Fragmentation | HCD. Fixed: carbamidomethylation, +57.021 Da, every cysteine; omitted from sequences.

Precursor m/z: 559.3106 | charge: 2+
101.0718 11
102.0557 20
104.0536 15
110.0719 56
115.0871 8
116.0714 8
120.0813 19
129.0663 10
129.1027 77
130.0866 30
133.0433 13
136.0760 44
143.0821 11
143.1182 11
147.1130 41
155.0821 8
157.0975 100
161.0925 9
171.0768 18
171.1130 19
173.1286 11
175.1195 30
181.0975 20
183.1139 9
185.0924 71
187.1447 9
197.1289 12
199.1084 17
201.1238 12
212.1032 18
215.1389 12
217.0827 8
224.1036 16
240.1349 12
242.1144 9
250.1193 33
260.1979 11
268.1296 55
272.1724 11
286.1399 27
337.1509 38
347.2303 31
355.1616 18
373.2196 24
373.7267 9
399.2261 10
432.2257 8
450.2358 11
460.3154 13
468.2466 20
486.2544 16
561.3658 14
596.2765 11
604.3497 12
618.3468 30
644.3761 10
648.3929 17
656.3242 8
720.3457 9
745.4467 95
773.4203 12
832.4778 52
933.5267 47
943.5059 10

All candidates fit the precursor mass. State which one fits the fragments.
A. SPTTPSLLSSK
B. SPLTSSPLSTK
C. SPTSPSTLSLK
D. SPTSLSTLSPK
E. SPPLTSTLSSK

Which one? C, SPTSPSTLSLK. Per candidate, the matched b and y ions number 5 for A, 5 for B, 11 for C, 8 for D and 3 for E.

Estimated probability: 99%
Ions assigned:
157.0975 a2
745.4467 y7
129.1027 y1-H2O
185.0924 b2
268.1296 b3-H2O
832.4778 y8
933.5267 y9
147.1130 y1
347.2303 y3
130.0866 y1-NH3
286.1399 b3
181.0975 int. PT-H2O
171.1130 int. PT-CO
355.1616 b4-H2O
648.3929 y6
199.1084 int. PT
486.2544 int. PSTLS
561.3658 y5
460.3154 y4
215.1389 int. TL
197.1289 int. TL-H2O
201.1238 int. LS
260.1979 y2
173.1286 int. LS-CO
399.2261 int. PSTL
187.1447 int. TL-CO
183.1139 int. LS-H2O